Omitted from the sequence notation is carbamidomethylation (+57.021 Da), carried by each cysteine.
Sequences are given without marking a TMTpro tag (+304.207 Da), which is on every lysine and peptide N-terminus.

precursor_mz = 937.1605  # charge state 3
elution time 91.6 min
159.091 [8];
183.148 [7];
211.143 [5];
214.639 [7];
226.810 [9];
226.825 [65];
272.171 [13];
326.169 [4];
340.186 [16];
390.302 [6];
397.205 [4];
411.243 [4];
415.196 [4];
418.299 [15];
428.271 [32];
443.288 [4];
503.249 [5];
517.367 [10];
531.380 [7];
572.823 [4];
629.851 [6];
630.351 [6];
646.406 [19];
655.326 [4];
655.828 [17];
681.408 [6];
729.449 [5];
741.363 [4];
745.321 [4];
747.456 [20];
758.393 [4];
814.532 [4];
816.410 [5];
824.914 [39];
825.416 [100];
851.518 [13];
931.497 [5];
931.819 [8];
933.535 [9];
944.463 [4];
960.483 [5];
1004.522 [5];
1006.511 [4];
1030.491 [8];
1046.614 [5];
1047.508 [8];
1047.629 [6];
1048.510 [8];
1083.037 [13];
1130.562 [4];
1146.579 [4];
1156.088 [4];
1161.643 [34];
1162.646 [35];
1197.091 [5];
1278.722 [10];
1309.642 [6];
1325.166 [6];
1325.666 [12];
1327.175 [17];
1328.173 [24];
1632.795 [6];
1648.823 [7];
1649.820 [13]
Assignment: LLDTWLDPIEYVSTTGSADRPR
Certainty: firm, 99%
Alternative assignments: nothing close
Modifications: only the fixed ones
Molecular formula: C119[13C]7H198N30[15N]2O40
Calculated monoisotopic mass: 2808.4619 Da
Explained intensity: 48%
Organism: Bdellovibrio bacteriovorus
Residues the ladder does not order: P8-E10, G16-D19, P21-R22
Annotated peaks:
m/z 824.914: y15(2+)
m/z 1162.646: b7 M+1
m/z 1161.643: b7
m/z 428.271: y3
m/z 747.456: b4
m/z 646.406: b3
m/z 340.186: int. PIE
m/z 418.299: b1
m/z 272.171: y2
m/z 1649.820: y15 M+1
m/z 933.535: b5
m/z 1030.491: y10-NH3
m/z 159.091: imm(W)
m/z 1048.510: y10 M+1
m/z 1047.508: y10
m/z 214.639: y3(2+)
m/z 1648.823: y15
m/z 531.380: b2
m/z 1309.642: y12
m/z 390.302: a1
m/z 1046.614: b6
m/z 729.449: b4-H2O
m/z 816.410: y15-NH3(2+)
m/z 503.249: int. PIEY
m/z 960.483: y9
m/z 758.393: y7
m/z 655.326: y12(2+)
m/z 415.196: int. WLD
m/z 741.363: y7-NH3
m/z 326.169: int. LDP
m/z 1146.579: y11
m/z 411.243: y3-NH3
Likely interfering peptide: VIPSIAYTEPEVAWVGLTEK (3+, m/z 937.53): b2 517.367, y3 681.408, b5 814.532, y5 851.518, b9 1278.722

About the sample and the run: The sample is from Bdellovibrio bacteriovorus HD100. Recorded for this sample: strain: HD100 and K-12 MG1655; material: cell pellet; genotype: wild type; medium: Ca/HEPES buffer. Cleavage enzyme: trypsin. MS instrument: Orbitrap Fusion Lumos.